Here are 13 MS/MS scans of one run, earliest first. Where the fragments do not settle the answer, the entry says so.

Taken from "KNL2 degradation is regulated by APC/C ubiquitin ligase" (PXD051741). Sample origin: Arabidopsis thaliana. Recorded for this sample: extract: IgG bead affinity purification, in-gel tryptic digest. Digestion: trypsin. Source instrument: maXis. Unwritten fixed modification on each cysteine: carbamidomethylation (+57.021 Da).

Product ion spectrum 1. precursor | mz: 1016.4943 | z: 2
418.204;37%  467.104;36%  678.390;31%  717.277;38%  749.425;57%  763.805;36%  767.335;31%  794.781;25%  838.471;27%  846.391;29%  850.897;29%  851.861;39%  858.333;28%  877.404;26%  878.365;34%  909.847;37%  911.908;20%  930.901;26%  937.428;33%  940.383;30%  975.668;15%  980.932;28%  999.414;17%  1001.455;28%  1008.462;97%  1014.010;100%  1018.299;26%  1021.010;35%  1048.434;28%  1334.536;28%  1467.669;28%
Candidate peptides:
1. LVQSHLASSTENDDSTTVK, 0.90
Error: -0.8 ppm
Intensity explained: 13%
Ions assigned:
ion	m/z
b6	678.390
b7	749.425
y16++	846.391
y14	1467.669

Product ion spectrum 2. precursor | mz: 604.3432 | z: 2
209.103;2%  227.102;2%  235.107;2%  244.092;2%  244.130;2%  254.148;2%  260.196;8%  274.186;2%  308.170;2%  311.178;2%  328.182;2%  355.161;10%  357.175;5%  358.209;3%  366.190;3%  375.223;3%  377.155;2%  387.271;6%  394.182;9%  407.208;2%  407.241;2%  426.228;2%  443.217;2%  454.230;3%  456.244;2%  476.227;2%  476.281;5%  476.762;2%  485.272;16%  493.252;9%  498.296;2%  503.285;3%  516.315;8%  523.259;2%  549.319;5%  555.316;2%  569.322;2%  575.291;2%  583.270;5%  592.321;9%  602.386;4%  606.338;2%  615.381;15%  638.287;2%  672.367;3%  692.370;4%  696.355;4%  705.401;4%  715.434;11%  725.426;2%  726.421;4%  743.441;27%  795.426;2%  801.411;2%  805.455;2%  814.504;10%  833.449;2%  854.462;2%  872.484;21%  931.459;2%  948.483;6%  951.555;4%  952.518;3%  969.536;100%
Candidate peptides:
1. NAAHVVLQDLK, 0.99
Error: -0.2 ppm
Intensity explained: 31%
Ions assigned:
ion	m/z
y2	260.196
AHV internal	308.170
LQD internal	357.175
a4	366.190
y3	375.223
b4-NH3	377.155
b4	394.182
AHVV internal	407.241
VLQD internal	456.244
b5-NH3	476.227
y8++	476.281
y4-H2O	485.272
b5	493.252
y4	503.285
b6-NH3	575.291
b6	592.321
b7	705.401
y6	715.434
y7	814.504
b8	833.449
b9-NH3	931.459
b9	948.483
y8	951.555

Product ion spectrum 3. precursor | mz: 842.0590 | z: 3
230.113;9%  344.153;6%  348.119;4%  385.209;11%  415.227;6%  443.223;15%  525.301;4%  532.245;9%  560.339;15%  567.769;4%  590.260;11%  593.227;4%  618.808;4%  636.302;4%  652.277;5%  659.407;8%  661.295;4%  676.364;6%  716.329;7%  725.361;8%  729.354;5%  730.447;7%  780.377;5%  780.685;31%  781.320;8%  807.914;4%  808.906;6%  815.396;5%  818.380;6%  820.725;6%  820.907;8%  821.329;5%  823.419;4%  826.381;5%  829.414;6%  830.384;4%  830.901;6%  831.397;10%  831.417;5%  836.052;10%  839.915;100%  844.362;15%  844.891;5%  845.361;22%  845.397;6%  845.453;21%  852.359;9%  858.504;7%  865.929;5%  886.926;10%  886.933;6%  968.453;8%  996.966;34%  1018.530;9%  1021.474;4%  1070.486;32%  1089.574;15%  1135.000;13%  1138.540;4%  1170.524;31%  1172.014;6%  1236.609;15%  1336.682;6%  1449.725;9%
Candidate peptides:
1. ALAEM[+15.9949]GYDVTSVHGNLTESDRDK, 0.90
Error: +0.2 ppm
Intensity explained: 34%
Ions assigned:
ion	m/z
b4	385.209
b5	532.245
y10++	567.769
y11++	636.302
y13++	729.354
y21+++	780.685
y22+++	818.380
p-CH4SO+++	820.725
y15-NH3++	820.907
y15++	829.414
p-H2O+++	836.052
y16++	886.926
y17++	968.453
y18++	996.966
y19++	1070.486
y20++	1135.000
y21++	1170.524

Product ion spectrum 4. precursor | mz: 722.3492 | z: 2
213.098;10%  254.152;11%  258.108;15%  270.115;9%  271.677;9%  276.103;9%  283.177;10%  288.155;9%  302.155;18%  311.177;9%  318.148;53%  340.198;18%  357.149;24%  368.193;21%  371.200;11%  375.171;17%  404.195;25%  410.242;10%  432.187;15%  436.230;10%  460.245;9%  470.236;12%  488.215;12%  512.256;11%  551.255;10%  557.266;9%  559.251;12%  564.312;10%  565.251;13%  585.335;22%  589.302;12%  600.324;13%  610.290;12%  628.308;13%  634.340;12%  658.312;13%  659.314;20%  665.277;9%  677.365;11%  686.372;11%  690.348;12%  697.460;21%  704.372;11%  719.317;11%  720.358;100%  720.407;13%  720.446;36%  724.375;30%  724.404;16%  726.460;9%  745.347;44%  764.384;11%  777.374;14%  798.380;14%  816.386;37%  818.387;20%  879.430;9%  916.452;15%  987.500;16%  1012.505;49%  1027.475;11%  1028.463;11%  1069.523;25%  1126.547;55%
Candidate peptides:
1. M[+15.9949]GLGGPVASTSLSGGH, 0.99
Error: +1.0 ppm
Intensity explained: 43%
Ions assigned:
ion	m/z
y2	213.098
y3	270.115
SLS internal	288.155
b3	318.148
y4	357.149
b5-CH4SO	368.193
b4	375.171
a5	404.195
b5	432.187
y5	470.236
y6	557.266
b7-CH4SO	564.312
b7-H2O	610.290
b7	628.308
y7	658.312
p-CH4SO++	690.348
y8	745.347
y9-H2O	798.380
y9	816.386
y11	1012.505
y12	1069.523
y13	1126.547

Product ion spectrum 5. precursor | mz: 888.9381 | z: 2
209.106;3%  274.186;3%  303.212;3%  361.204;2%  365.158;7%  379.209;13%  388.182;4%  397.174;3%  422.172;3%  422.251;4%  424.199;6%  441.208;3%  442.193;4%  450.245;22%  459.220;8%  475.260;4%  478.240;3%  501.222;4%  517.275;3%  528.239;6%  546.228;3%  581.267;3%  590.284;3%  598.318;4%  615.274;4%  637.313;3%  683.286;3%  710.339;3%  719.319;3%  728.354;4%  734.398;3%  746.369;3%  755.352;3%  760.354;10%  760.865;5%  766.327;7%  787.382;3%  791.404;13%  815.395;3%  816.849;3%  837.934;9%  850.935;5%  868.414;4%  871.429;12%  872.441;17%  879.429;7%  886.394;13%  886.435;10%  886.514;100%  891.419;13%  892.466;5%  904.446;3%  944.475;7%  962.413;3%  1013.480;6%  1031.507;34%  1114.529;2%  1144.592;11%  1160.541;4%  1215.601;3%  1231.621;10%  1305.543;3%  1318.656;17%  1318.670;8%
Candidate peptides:
1. SSVNASSISAINENEVR, 0.99
Error: -1.9 ppm
Intensity explained: 30%
Ions assigned:
ion	m/z
y2	274.186
b4	388.182
b5-H2O	441.208
b5-NH3	442.193
b5	459.220
y4	517.275
b6-H2O	528.239
b7-H2O	615.274
b8-H2O	728.354
b8	746.369
y6	760.354
b9-H2O	815.395
b10-H2O	886.435
b10	904.446
y8	944.475
y9	1031.507
b12-NH3	1114.529
y10	1144.592
y11	1231.621
y12	1318.656

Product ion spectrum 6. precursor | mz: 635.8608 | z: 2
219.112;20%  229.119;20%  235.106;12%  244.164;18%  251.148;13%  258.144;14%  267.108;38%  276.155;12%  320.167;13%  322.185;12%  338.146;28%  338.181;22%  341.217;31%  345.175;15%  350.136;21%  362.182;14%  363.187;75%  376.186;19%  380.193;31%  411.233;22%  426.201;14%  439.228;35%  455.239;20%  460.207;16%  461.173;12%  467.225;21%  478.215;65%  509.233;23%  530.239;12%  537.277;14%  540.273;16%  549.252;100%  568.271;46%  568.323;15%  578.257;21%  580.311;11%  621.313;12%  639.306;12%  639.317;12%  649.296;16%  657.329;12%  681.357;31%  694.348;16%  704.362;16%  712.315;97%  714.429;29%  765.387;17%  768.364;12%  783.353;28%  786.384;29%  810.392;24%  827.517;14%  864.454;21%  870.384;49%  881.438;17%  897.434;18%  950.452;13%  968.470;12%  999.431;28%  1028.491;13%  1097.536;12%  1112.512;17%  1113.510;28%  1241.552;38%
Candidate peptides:
1. DLSQIHAVFIK, 0.90
Error: -0.8 ppm
Intensity explained: 10%
Ions assigned:
ion	m/z
b2	229.119
b4-H2O	426.201
b5-NH3	540.273
b6	694.348
y6	714.429
b7	765.387
y7	827.517
b8	864.454

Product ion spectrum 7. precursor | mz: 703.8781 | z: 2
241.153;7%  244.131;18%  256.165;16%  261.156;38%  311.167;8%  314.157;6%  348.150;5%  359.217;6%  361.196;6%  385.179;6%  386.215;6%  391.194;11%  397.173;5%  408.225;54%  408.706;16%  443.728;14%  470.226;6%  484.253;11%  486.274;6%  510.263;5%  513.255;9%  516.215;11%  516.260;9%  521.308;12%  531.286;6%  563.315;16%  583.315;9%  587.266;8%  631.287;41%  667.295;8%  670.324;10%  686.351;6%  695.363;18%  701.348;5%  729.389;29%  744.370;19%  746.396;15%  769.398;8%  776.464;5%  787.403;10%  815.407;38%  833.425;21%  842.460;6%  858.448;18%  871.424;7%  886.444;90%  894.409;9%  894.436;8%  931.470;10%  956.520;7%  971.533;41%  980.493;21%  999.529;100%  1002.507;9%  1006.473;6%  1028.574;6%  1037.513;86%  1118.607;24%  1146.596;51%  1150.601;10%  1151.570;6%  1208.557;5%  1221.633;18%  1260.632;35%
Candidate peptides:
1. RVMEDIAAIFNK, 0.99
Error: +2.0 ppm
Intensity explained: 58%
Ions assigned:
ion	m/z
y2-NH3	244.131
IAA internal	256.165
y2	261.156
y3-NH3	391.194
y3	408.225
b8++	443.728
b4	516.260
y4	521.308
b5	631.287
p-NH3++	695.363
b6	744.370
y7	776.464
b7	815.407
a8	858.448
b8	886.444
a9	971.533
b9	999.529
a10	1118.607
b10	1146.596
y10	1151.570
b11	1260.632

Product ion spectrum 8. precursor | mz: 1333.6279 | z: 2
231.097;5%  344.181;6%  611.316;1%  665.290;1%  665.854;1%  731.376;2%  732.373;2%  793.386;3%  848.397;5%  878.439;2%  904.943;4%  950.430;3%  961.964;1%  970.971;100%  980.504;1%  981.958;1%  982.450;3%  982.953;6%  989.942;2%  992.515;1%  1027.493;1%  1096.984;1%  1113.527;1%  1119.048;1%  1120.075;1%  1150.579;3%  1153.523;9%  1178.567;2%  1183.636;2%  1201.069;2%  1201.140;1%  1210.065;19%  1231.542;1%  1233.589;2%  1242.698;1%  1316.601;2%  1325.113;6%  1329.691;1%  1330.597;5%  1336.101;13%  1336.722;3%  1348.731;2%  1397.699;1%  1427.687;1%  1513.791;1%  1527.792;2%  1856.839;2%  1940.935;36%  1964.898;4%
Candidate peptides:
1. QAPGSGPSKPTIETEGDADNEQILPD, 0.60
Ions assigned:
ion	m/z
y2	231.097
y3	344.181
b8-NH3	665.290
b9-NH3	793.386
y19-H2O++	1027.493
b22-NH3++	1096.984
y21++	1113.527
b23-NH3++	1153.523
b24-NH3++	1210.065
b13-NH3	1233.589
p-NH3++	1325.113
y17	1856.839

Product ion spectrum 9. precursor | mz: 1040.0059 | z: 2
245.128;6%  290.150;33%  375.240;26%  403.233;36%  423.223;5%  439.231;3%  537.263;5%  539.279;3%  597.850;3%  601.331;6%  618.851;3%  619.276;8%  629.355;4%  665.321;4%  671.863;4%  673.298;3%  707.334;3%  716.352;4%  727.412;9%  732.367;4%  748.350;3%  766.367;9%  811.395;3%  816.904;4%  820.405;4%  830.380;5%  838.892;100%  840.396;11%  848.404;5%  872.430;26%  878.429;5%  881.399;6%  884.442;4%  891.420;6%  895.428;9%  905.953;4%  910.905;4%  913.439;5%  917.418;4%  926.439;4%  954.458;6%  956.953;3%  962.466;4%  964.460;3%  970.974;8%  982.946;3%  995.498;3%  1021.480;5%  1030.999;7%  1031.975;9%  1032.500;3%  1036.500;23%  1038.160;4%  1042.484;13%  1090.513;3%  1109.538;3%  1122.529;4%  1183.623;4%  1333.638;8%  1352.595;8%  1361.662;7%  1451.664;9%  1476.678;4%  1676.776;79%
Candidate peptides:
1. AAFIPQVNDELDTQNFEK, 0.99
Error: +0.8 ppm
Intensity explained: 58%
Ions assigned:
ion	m/z
b3	290.150
a4	375.240
b4	403.233
y3	423.223
PQVN internal	439.231
y4	537.263
y5	665.321
b7	727.412
y6	766.367
y14-NH3++	830.380
y14++	838.892
y7	881.399
y15++	895.428
p-H2O++	1030.999
y11	1352.595
y12	1451.664
y14	1676.776

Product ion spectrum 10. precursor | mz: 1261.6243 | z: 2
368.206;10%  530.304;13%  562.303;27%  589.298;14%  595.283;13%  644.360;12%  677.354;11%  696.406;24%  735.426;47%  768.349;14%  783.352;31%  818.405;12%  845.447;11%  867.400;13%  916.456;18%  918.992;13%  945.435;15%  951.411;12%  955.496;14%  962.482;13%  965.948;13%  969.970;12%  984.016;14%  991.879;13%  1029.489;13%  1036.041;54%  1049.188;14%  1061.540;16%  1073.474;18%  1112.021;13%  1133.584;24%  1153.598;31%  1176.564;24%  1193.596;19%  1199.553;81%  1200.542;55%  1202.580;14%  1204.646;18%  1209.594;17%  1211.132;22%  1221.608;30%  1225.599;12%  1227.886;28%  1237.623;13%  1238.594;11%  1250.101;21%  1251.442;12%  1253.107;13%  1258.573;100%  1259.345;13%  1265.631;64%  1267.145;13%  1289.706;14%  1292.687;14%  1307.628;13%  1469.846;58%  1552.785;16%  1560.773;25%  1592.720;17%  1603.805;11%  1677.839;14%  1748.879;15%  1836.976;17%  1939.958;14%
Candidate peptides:
1. TSAAASLGM[+15.9949]IQLWDVDSGLSQLDK, 0.60
Ions assigned:
ion	m/z
y9-NH3	945.435
y9	962.482
b11-H2O	1029.489
y10	1061.540
y11	1176.564
y23-NH3++	1202.580
p-NH3++	1253.107
b15	1560.773
y14	1603.805

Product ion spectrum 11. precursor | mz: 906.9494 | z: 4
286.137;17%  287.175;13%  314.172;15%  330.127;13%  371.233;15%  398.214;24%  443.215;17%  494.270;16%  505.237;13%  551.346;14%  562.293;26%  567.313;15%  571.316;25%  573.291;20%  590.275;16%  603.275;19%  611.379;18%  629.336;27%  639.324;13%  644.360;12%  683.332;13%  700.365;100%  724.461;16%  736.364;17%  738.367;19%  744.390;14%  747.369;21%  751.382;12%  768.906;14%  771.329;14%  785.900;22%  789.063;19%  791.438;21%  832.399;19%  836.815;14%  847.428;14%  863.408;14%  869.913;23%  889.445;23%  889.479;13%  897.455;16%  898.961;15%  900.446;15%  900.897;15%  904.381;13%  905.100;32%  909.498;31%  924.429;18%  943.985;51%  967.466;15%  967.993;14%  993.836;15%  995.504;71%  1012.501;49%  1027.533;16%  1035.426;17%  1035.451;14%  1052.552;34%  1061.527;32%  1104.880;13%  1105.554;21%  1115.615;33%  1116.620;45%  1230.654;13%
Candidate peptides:
1. LAEEFGPEWAMQHIVPQVLEMINNPHYLYR, 0.60
Ions assigned:
ion	m/z
b3	314.172
AEE internal	330.127
b4	443.215
PQVLE internal	567.313
b5	590.275
y17+++	700.365
y5	751.382
b15++	869.913
y15++	943.985
y25+++	1012.501
y26+++	1061.527

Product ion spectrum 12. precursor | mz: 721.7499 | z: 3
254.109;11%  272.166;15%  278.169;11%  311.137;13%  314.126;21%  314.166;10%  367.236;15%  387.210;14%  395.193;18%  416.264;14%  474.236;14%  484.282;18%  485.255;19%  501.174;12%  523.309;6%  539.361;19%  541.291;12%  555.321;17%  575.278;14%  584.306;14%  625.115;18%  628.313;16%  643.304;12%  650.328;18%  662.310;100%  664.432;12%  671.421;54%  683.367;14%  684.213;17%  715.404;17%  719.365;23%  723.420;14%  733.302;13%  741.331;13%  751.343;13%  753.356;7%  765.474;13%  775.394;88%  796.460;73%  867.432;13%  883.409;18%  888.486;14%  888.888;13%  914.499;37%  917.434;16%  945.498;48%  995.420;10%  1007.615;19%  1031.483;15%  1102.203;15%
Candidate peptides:
1. VAIAEAGAIPLLVGLLSTPDSR, 0.90
Error: -1.5 ppm
Intensity explained: 38%
Ions assigned:
ion	m/z
y4	474.236
b5	484.282
b6	555.321
y5	575.278
y6	662.310
b8	683.367
y7	775.394
b9	796.460
y8	888.486
y9	945.498

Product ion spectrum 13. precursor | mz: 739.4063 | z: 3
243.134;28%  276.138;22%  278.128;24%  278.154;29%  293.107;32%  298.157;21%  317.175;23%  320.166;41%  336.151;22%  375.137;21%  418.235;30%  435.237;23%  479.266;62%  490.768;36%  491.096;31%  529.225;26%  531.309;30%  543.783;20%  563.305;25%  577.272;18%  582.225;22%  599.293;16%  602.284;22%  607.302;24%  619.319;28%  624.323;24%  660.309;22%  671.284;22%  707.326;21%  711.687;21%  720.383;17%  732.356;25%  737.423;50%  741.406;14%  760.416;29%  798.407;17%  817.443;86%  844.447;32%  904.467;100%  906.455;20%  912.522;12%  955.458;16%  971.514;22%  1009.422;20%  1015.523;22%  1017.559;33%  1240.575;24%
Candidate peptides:
1. QASITTELIEIISGASALEAAK, 0.90
Error: +1.0 ppm
Intensity explained: 26%
Ions assigned:
ion	m/z
y4	418.235
y5	531.309
y8	760.416
y9	817.443
b8	844.447
y10	904.467
y11	1017.559